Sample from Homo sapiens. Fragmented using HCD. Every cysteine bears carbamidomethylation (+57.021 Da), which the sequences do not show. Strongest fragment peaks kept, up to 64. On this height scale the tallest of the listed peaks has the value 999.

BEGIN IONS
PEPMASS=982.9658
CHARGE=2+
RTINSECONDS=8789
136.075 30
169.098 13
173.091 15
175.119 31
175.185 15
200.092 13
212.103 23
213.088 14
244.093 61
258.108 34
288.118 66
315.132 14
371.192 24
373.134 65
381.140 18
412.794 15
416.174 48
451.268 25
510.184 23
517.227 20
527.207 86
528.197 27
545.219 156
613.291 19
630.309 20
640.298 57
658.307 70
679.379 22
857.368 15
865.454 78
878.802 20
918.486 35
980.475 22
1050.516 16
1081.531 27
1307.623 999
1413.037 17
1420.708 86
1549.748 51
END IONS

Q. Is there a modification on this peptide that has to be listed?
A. No, nothing to report.

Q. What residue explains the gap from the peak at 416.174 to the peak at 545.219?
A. The gap equals 129.045 and corresponds to glutamate (E), which has a residue mass of 129.043.

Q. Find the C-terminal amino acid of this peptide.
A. Residue: arginine (R).

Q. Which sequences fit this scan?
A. {"TADQEIPETDWEVYLR": 0.99}

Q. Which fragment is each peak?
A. {"175.12": "y1+", "451.27": "y3+", "679.38": "y5+", "865.45": "y6+", "980.48": "y7+", "1081.53": "y8+", "1307.62": "y10+", "1420.71": "y11+", "1549.75": "y12+", "173.09": "b2+", "288.12": "b3+", "416.17": "b4+", "545.22": "b5+", "658.31": "b6+", "527.21": "b5-H2O+", "528.20": "b5-NH3+", "640.30": "b6-H2O+", "517.23": "a5+", "630.31": "a6+", "244.09": "int. DQ", "258.11": "int. QE", "315.13": "int. ADQ", "371.19": "int. QEI", "373.13": "int. DQE", "136.08": "immonium Y"}